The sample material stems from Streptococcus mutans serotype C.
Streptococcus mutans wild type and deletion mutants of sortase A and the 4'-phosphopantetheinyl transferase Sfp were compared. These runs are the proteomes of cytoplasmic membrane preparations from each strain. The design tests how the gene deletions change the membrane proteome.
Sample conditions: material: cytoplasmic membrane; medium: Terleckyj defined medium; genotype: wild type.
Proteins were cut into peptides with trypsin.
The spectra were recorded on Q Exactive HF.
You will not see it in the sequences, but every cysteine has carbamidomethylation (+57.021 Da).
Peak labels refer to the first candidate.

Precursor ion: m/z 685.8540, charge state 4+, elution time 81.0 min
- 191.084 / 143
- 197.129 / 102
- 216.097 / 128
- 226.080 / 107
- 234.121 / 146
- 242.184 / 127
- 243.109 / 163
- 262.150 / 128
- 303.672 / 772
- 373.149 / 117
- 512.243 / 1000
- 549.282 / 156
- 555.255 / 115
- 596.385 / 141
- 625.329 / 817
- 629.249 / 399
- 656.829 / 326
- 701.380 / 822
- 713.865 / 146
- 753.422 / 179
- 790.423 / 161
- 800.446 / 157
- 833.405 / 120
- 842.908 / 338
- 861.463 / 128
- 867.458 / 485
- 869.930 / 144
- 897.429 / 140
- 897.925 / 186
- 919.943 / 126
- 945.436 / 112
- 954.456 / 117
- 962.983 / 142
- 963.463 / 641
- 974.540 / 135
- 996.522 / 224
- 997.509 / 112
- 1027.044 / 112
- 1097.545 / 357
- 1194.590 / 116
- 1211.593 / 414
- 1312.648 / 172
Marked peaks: int(TN) (216.10), int(LK) (242.18), int(NQ) (243.11), y_2 (262.15), y_4 (512.24), y_9 2+ (549.28), y_5 (625.33), y_11 2+ (656.83), y_6 (753.42), y_14-H2O 2+ (833.41), y_7 (867.46), y_15-H2O 2+ (897.43), y_15-NH3 2+ (897.93), y_16-NH3 2+ (954.46), y_16 2+ (962.98), y_8 (996.52), y_17 2+ (1027.04), y_9 (1097.55), y_10-NH3 (1194.59), y_10 (1211.59), y_11 (1312.65)
Suggested sequence: ANQNFLKLQEELTNTENKISYSR, very strong, 99%
Modifications: none
Elemental formula: C118H190N34O41
Theoretical neutral mass: 2739.3828 Da
Error: +1.5 ppm
Cleavages seen: 11 of 22
Protein's organism: Streptococcus mutans
Precursor neutral mass: 2739.387 Da
Order taken from the database: A1-L6, L8-L12, S20-Y21, S22-R23